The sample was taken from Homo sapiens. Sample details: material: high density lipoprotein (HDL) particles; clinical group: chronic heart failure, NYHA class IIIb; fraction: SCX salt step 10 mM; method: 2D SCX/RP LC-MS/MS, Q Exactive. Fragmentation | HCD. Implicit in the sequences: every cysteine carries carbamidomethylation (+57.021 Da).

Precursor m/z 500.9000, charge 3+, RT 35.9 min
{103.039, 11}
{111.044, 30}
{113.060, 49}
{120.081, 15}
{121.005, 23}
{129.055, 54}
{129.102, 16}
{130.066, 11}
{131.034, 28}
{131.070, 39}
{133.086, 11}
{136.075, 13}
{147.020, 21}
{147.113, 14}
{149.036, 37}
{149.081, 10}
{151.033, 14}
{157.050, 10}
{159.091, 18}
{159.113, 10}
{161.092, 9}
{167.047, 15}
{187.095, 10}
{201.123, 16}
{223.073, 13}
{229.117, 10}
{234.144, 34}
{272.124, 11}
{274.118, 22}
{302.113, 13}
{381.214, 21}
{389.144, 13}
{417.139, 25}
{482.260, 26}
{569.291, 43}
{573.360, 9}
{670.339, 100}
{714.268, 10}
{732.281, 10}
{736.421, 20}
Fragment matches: imm(F) at 120.081, y1-H2O+ at 129.102, y1+ at 147.113, imm(W) at 159.091, a2+ at 201.123, b2+ at 229.117, y2+ at 234.144, y3+ at 381.214, WDS internal at 389.144, DN[+0.9840]W internal at 417.139, y4+ at 482.260, y5+ at 569.291, y6+ at 670.339, b6-H2O+ at 714.268, b6+ at 732.281
Candidates, best first:
#1 LDN[+0.9840]WDSVTSTFSK: 99%
Chemical formula: C66H97N15O25
Cleavages seen: 8 of 12
Species: Homo sapiens
Observed mass: 1499.678 Da